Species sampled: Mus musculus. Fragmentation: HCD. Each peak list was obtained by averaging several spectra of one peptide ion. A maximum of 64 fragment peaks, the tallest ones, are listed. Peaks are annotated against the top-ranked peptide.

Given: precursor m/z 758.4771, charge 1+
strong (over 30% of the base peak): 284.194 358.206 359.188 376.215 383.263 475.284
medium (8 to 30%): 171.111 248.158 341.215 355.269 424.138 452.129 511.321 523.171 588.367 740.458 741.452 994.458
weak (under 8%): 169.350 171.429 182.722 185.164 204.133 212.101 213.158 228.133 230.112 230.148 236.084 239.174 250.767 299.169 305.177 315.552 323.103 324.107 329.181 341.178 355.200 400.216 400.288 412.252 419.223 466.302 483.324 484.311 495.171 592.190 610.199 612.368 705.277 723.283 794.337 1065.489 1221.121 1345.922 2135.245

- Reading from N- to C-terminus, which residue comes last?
  Lysine, i.e. K.

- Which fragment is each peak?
  284.194 (b3) | 376.215 (y3) | 475.284 (y4) | 383.263 (b4) | 358.206 (y3-H2O) | 588.367 (y5) | 740.458 (p-H2O) | 248.158 (y2) | 741.452 (p-NH3) | 341.215 (internal-LVQ) | 171.111 (b2) | 355.269 (a4) | 511.321 (b5) | 612.368 (b6) | 230.112 (internal-QT) | 329.181 (internal-VQT) | 228.133 (internal-VQ) | 213.158 (internal-LV) | 483.324 (a5) | 185.164 (internal-LV-CO) | 230.148 (y2-H2O) | 212.101 (internal-QT-H2O)

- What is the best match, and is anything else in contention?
  GILVQTK 99%

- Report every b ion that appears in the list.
  b2, b3, b4, b5 and b6.

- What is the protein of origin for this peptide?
  Histone H1.2 (H1-2, P15864), residues 91 to 97.

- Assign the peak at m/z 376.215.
  Assignment for m/z 376.215: y3, i.e. the last 3 residues (QTK), charge 1+.

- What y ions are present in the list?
  y2, y3, y4 and y5.